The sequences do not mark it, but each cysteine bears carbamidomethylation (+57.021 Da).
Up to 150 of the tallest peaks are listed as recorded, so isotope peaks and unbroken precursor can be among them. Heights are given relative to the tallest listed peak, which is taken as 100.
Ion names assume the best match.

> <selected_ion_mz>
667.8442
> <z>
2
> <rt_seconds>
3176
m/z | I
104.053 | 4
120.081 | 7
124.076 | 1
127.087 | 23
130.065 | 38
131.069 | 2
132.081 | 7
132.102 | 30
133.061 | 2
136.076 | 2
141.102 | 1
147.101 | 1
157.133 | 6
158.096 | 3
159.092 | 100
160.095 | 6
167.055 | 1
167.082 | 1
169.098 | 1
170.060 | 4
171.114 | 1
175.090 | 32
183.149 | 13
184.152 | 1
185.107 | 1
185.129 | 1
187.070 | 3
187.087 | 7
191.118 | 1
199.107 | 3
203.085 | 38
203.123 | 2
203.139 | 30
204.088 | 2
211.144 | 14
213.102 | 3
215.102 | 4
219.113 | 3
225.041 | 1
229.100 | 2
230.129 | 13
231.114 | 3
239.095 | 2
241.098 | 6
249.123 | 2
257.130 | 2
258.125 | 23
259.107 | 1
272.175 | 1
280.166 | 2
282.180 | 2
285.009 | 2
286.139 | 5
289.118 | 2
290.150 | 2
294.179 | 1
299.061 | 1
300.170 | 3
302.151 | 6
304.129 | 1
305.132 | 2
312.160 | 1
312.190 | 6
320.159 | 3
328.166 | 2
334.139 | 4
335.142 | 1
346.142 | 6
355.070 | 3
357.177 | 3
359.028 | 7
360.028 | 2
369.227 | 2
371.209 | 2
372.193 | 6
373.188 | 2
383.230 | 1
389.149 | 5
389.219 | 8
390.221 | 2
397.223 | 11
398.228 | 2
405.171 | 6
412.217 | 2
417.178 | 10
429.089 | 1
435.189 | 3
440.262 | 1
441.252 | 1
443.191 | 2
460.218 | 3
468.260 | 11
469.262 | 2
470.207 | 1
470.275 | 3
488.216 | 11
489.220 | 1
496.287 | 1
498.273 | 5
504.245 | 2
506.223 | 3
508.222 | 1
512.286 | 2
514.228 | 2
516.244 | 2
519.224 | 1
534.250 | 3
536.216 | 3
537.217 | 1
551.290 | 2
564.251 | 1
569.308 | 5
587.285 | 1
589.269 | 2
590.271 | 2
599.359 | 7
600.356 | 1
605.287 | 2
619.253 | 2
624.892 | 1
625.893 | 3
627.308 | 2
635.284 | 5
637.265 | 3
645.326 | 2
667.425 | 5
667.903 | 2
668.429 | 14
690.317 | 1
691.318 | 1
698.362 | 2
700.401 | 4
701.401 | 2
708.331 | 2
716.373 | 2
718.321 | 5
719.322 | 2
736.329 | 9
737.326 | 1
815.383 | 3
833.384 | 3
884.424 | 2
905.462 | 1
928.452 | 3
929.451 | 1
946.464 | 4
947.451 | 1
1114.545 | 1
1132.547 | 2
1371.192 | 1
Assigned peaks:
- y1 +L, 132.102
- y2 +A, 203.139
- y3 +W, 389.219
- y5 +PI, 599.359
- y6 +T, 700.401
- b2 +AM, 203.085
- b3 +V, 302.151
- b4 +D, 417.178
- b5 +A, 488.216
- b6 +F, 635.284
- b7 +T, 736.329
- b8 +P, 833.384
- b9 +I, 946.464
- b10 +W, 1132.547
- y2-H2O, 185.129
- y3-H2O, 371.209
- b5-H2O, 470.207
- b7-H2O, 718.321
- b8-H2O, 815.383
- b9-H2O, 928.452
- b10-H2O, 1114.545
- a2, 175.090
- a5, 460.218
- int. TP-CO, 171.114
- int. PI-CO, 183.149
- int. DA, 187.070
- int. AF-CO, 191.118
- int. TP, 199.107
- int. MV-CO, 203.123
- int. PI, 211.144
- int. VD, 215.102
- int. AF, 219.113
- int. WA-CO, 230.129
- int. MV, 231.114
- int. FT, 249.123
- int. WA, 258.125
- int. IW-CO, 272.175
- int. VDA, 286.139
- int. TPI-H2O, 294.179
- int. IW, 300.170
- int. TPI, 312.190
- int. AFT, 320.159
- int. DAF, 334.139
- int. MVD, 346.142
- int. PIW, 397.223
- int. DAFT, 435.189
- int. PIWA, 468.260
- int. TPIW, 498.273
- Imm-M, 104.053
- Imm-F, 120.081
- Imm-W, 159.092
- Imm-W iso1, 160.095
- int. PI-CO iso1, 184.152
- b2 iso1, 204.088
- int. DAF iso1, 335.142
- y3 iso1, 390.221
- int. PIW iso1, 398.228
- int. PIWA iso1, 469.262
- b5 iso1, 489.220
- y6 iso1, 701.401
- b7-H2O iso1, 719.322
- b7 iso1, 737.326
- b9-H2O iso1, 929.451
Ranking:
1) AMVDAFTPIWAL, probability 0.99
Theoretical neutral mass: 1333.6740 Da; Intensity explained: 65%; Backbone bonds with an ion: 10 of 11; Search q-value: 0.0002; Measured neutral mass: 1333.674 Da

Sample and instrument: The digesting enzyme was trypsin. Instrument = Q Exactive HF; fragmentation = HCD.